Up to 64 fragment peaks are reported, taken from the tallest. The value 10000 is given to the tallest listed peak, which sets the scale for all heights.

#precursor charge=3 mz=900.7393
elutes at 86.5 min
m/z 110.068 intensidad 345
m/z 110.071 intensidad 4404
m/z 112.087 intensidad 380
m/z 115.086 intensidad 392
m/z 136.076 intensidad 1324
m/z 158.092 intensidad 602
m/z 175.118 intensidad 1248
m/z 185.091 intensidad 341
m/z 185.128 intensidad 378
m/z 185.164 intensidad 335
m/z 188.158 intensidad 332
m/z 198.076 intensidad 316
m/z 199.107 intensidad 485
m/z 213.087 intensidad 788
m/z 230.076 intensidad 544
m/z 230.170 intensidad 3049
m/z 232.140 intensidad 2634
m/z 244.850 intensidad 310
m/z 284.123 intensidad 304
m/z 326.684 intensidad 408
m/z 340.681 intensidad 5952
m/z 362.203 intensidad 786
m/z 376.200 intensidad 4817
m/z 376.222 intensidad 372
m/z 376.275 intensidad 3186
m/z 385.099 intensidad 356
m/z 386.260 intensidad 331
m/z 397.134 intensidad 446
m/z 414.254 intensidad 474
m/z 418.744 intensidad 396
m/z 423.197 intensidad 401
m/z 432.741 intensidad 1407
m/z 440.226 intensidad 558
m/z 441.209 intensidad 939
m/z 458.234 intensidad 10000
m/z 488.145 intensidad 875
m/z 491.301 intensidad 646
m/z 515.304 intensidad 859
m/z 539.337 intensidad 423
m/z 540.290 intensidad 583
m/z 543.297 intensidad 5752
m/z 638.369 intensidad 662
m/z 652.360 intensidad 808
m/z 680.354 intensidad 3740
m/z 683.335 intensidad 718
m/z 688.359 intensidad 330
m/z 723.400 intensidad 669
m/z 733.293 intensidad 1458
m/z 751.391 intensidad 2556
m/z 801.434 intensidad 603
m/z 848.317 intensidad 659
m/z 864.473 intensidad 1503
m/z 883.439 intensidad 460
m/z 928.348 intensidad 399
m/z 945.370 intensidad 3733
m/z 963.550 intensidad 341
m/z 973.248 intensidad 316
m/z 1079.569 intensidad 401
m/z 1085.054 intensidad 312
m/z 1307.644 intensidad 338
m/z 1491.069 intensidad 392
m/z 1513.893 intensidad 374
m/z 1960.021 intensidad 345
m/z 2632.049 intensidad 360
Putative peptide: [TMT6plex]-PSEHALVDNDGLYDPDC[Carbamidomethyl]DPEGR
How sure: near certain
Molecular formula: C110[13C]4H171N30[15N]O43S
Intensity explained: 80%
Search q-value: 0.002
From protein: Tumor-associated calcium signal transducer 2 (TACSTD2, P09758)
Taxon: Homo sapiens
Neutral mass: 2699.196 Da
Matched peaks: 175.118 y1+, 232.140 y2+, 458.234 y4+, 733.293 y6+, 848.317 y7+, 945.370 y8+, 414.254 b2+, 543.297 b3+, 680.354 b4+, 340.681 b4++, 751.391 b5+, 376.200 b5++, 864.473 b6+, 432.741 b6++, 963.550 b7+, 1307.644 b10+, 158.092 y1-NH3+, 440.226 y4-H2O+, 441.209 y4-NH3+, 928.348 y8-NH3+, 386.260 a2+, 515.304 a3+, 652.360 a4+, 723.400 a5+, 185.091 int(DP-CO), 185.128 int(AL), 213.087 int(DP), 230.076 int(DN), 284.123 int(PEG), 488.145 int(DPDC[Carbamidomethyl]), 110.071 Imm-H, 112.087 Imm-R-NH3, 136.076 Imm-Y, 230.170 intact tag

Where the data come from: Sample: Homo sapiens. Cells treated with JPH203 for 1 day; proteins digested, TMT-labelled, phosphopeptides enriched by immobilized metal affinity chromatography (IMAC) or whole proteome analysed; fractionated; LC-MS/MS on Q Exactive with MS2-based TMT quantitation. Proteolysis: trypsin. Mass spectrometer used: Q Exactive.